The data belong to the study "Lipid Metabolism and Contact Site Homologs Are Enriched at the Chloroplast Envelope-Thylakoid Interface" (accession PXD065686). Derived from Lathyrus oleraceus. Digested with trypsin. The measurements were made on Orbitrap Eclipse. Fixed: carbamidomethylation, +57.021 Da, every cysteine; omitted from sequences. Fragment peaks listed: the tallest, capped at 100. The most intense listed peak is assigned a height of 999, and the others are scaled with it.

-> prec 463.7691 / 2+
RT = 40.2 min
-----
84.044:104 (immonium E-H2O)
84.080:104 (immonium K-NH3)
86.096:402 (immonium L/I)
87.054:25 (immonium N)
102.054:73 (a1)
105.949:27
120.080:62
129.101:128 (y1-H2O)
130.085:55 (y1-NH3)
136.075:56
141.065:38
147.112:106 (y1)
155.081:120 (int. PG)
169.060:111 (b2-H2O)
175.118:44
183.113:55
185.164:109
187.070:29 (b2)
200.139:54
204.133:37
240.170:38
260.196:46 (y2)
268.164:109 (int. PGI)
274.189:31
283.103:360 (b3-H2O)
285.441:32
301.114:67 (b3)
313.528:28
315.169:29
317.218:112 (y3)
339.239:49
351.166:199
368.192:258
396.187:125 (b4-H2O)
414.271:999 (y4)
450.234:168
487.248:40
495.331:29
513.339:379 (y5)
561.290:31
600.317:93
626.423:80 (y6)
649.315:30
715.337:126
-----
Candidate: EGNIVPGIK
Chance of being right: 99%
Other possibilities: n/a
Formula: C41H71N11O13
Monoisotopic mass: 925.5233 Da
Intensity explained: 68%
Order not fixed by the main ion series: E1-G2